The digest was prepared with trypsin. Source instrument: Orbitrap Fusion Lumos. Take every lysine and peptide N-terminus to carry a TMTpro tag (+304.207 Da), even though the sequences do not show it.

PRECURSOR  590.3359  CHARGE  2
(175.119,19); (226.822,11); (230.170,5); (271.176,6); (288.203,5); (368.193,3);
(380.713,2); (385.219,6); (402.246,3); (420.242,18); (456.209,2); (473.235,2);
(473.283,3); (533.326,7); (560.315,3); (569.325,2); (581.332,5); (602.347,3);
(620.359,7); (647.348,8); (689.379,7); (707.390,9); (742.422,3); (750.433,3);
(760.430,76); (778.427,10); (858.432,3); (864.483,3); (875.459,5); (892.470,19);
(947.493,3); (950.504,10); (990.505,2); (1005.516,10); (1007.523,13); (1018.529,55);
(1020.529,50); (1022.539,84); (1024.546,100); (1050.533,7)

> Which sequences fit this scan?
DISSANLR
Confidence in the match: confident, 99%
Alternatives: nothing close

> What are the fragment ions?
175.119,y1
288.203,y2
402.246,y3
473.283,y4
560.315,y5
647.348,y6
760.430,y7
420.242,b1
533.326,b2
620.359,b3
707.390,b4
778.427,b5
892.470,b6
271.176,y2-NH3
385.219,y3-NH3
742.422,y7-H2O
602.347,b3-H2O
689.379,b4-H2O
750.433,a5
581.332,p-H2O(2+)

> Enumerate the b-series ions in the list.
b1, b2, b3, b4, b5 and b6.

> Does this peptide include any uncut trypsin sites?
The peptide contains none.